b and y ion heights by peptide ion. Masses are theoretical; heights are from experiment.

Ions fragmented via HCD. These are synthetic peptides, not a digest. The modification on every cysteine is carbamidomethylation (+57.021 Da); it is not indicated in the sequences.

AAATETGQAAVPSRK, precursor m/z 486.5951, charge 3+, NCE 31
143.081	387	b2
147.113	10	y1
214.119	86	b3
244.153	109	y4++
293.687	20	y5++
303.214	6	y2
315.166	24	b4
329.206	8	y6++
364.724	16	y7++
390.246	20	y3
428.754	13	y8++
444.209	6	b5
457.264	86	y9++
487.299	999	y4
507.788	226	y10++
545.257	11	b6
572.309	211	y11++
586.367	186	y5
622.833	300	y12++
657.404	238	y6
658.352	409	y13++
693.870	56	y14++
728.441	221	y7
730.337	47	b8
801.374	25	b9
856.500	44	y8
872.411	12	b10
913.521	97	y9
1014.569	66	y10
1143.612	16	y11

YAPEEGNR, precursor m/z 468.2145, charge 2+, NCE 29
175.119	51	y1
235.108	89	b2
346.183	67	y3
351.164	999	y6++
386.683	21	y7++
475.226	226	y4
604.269	212	y5
701.321	476	y6
772.358	14	y7

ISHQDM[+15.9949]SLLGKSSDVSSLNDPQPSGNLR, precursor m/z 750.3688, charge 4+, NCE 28
175.119	76	y1
201.123	66	b2
322.180	151	y6++
338.182	24	b3
434.735	178	y8++
459.267	29	y4
466.241	27	b4
492.249	31	y9++
546.299	63	y5
581.268	44	b5
643.352	999	y6
711.004	29	b20+++
758.359	114	b14++
771.411	66	y7
799.892	23	y15++
807.893	50	b15++
843.408	30	y16++
868.464	344	y8
886.924	39	y17++
894.925	47	b17++
928.419	74	b8
933.451	43	y26+++
951.467	55	b18++
983.490	62	y9
1041.503	114	b9
1066.002	90	b20++
1097.533	42	y10
1098.525	56	b10
1178.558	30	b22++

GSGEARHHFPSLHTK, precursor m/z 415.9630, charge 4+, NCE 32
145.061	211	b2
147.113	361	y1
193.113	87	y3++
248.160	243	y2
322.843	110	y8+++
341.698	322	y6++
348.165	43	b7++
385.219	251	y3
415.232	67	y7++
416.694	180	b8++
444.242	59	y11+++
483.761	39	y8++
487.257	79	y12+++
490.228	104	b9++
498.303	80	y4
506.264	197	y13+++
535.274	117	y14+++
558.263	138	b6
585.336	246	y5
630.341	30	y10++
638.813	48	b12++
665.860	43	y11++
682.388	999	y6
695.322	167	b7
829.457	104	y7
832.381	37	b8

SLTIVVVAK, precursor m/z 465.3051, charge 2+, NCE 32
147.113	602	y1
201.123	501	b2
218.150	256	y2
302.171	109	b3
317.218	288	y3
416.287	214	y4
515.355	596	y5
628.439	344	y6
729.487	999	y7

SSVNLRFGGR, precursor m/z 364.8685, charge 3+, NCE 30
175.071	142	b2
175.119	224	y1
232.140	21	y2
289.162	39	y3
353.211	121	y6++
410.233	581	y7++
436.230	136	y4
459.767	999	y8++
503.283	711	y9++

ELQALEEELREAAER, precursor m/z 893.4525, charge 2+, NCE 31
175.119	999	y1
243.134	108	b2
304.162	106	y2
371.193	404	b3
375.199	93	y3
422.735	228	y7++
442.230	438	b4
446.236	491	y4
487.257	252	y8++
551.778	624	y9++
555.314	184	b5
575.278	247	y5
616.299	79	y10++
672.841	92	y11++
684.356	103	b6
708.360	322	y12++
731.379	54	y6
772.389	189	y13++
813.399	64	b7
828.931	771	y14++
844.464	240	y7
942.441	59	b8
973.506	85	y8
1102.549	113	y9
1211.627	85	b10
1340.669	206	b11
1344.675	63	y11
1411.706	78	b12
1482.743	80	b13
1611.786	552	b14

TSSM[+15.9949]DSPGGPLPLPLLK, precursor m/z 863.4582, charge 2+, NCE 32
147.113	121	y1
189.087	55	b2
260.197	209	y2
276.119	46	b3
373.281	51	y3
423.154	57	b4
470.334	999	y4
538.181	89	b5
551.355	92	y11++
583.418	42	y5
594.871	29	y12++
625.213	85	b6
680.471	562	y6
722.266	7	b7
769.418	10	y15++
779.288	9	b8
793.555	22	y7
836.309	24	b9
890.607	145	y8
933.362	3	b10
947.629	118	y9
1004.650	125	y10
1046.446	42	b11
1101.703	823	y11
1143.499	4	b12
1188.735	138	y12
1256.583	27	b13
1303.762	94	y13
1450.797	8	y14
1466.720	4	b15
1537.829	5	y15

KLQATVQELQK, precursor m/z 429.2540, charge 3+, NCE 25
147.113	166	y1
185.626	5	b3++
221.145	6	b4++
242.186	34	b2
259.153	13	y4++
271.668	120	b5++
275.171	144	y2
321.203	12	b6++
323.182	109	y5++
370.245	135	b3
372.716	70	y6++
385.232	24	b7++
388.255	265	y3
441.282	263	b4
449.753	28	b8++
458.759	5	y8++
517.298	709	y4
542.330	830	b5
641.398	373	b6
645.357	999	y5
744.425	225	y6
769.457	52	b7
845.473	17	y7
898.499	65	b8
916.510	7	y8
1011.583	9	b9

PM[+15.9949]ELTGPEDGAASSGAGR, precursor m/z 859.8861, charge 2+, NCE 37
175.119	153	y1
232.140	60	y2
245.095	790	b2
303.178	42	y3
360.199	92	y4
374.138	735	b3
447.231	83	y5
487.222	177	b4
534.263	147	y6
537.744	55	y12++
588.270	46	b5
605.300	114	y7
676.337	91	y8
733.359	999	y9
848.386	249	y10
977.428	56	y11
1074.481	507	y12
1114.472	55	b11
1131.503	802	y13
1232.550	623	y14
1345.634	174	y15
1474.677	192	y16

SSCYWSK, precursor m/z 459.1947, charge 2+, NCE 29
147.113	194	y1
175.071	408	b2
234.145	496	y2
335.102	62	b3
372.163	244	y5++
415.679	115	y6++
420.224	487	y3
498.165	14	b4
583.287	635	y4
684.245	22	b5
743.318	999	y5
771.277	9	b6
830.350	303	y6

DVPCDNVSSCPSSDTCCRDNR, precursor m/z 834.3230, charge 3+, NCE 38
175.119	142	y1
215.103	41	b2
289.162	999	y2
404.189	27	y3
491.203	339	y7++
684.275	233	y11++
764.290	87	y12++
807.806	310	y13++
851.322	946	y14++
900.857	224	y15++
957.878	455	y16++
981.399	148	y7
1015.391	418	y17++
1095.407	384	y18++
1143.933	165	y19++